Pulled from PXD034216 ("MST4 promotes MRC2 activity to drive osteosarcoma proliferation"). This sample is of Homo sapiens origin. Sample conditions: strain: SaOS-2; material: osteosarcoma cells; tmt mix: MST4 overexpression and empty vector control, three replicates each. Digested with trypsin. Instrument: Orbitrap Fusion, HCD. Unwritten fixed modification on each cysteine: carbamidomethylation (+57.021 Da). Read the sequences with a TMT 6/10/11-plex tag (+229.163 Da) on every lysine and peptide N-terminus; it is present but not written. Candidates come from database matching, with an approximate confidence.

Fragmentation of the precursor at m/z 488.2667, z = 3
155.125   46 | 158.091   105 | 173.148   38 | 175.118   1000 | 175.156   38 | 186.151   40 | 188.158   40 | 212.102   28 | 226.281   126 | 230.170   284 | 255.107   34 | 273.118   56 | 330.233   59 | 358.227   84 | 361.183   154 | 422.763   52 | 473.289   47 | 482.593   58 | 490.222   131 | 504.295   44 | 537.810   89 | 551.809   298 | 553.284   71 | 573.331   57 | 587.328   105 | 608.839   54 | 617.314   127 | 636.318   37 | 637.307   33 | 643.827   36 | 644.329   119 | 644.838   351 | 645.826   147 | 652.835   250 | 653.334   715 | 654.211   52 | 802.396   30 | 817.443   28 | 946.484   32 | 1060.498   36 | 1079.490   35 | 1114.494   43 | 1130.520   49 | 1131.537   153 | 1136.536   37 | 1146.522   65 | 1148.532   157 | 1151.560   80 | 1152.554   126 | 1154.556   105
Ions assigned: 175.12 [y1 +R], 361.18 [y3 +AD], 490.22 [y4 +E], 553.28 [y7^2 +EKE], 358.23 [b1 +Q], 422.76 [b3^2 +EK], 551.81 [b5^2 +EE], 587.33 [b6^2 +A], 644.84 [b7^2 +D], 158.09 [y1-17], 273.12 [y2-17], 636.32 [b7-17^2], 330.23 [a1], 482.59 [precursor-17^3], 230.17 [tag ion]
Call: QEKEEADR, probability 98%
Mods: only the fixed ones | Precursor mass error: -3.2 ppm | Matched intensity: 48% | Bonds covered: 6 of 7 | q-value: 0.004 | Organism: Homo sapiens | Neutral mass: 1461.778 Da